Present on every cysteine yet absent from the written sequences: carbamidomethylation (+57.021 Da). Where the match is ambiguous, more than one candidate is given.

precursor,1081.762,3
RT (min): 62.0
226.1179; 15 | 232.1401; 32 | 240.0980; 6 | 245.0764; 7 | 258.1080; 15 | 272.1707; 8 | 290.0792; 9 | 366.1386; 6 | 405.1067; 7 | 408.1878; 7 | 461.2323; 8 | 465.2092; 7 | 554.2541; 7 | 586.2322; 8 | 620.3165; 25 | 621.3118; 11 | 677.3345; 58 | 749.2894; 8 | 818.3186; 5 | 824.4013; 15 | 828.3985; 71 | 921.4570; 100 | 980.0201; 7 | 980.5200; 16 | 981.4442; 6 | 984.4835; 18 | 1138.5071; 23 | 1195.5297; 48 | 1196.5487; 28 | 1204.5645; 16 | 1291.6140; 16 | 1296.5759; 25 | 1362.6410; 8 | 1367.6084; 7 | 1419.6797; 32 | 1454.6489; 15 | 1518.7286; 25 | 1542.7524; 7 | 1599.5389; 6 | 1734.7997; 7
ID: EQPAGACEYSYCEDESATGGCPFGPYQGR
Estimated probability: 0.90
Elemental formula: C135H191N37O51S3; Explained intensity: 60%; Bonds covered: 12 of 28; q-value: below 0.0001; Source protein: Patatin-like phospholipase domain-containing protein 6 (PNPLA6, Q8IY17); Protein positions: 471-499; Species: Homo sapiens; Neutral mass: 3242.264 Da
Ions assigned:
* 232.14 = y2
* 620.32 = y5
* 677.33 = y6
* 824.40 = y7
* 921.46 = y8
* 461.23 = y8++
* 1138.51 = y10
* 1195.53 = y11
* 1296.58 = y12
* 1367.61 = y13
* 1454.65 = y14
* 258.11 = b2
* 554.25 = b6
* 240.10 = b2-H2O
* 408.19 = b4-H2O
* 465.21 = b5-H2O
* 226.12 = QP internal
* 245.08 = ED internal
* 290.08 = CE internal
* 405.11 = CED internal
* 586.23 = PAGACE internal

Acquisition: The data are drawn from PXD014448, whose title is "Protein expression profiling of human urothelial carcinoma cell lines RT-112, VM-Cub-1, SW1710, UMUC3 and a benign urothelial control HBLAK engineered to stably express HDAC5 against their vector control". Species: Homo sapiens. Cells lysed in urea/thiourea/CHAPS buffer, proteins stacked in acrylamide gel, in-gel trypsin digestion; label-free LC-MS on Ultimate 3000 RSLC with 2 h gradient and Q Exactive Plus, data-dependent top10; MaxQuant LFQ. Experimental condition: strain: HBLAK; material: cultured cells; genotype: empty vector control; health: benign urothelial; medium: CnT-Prime epithelial culture medium. Cleaved with trypsin. Fragmentation: HCD.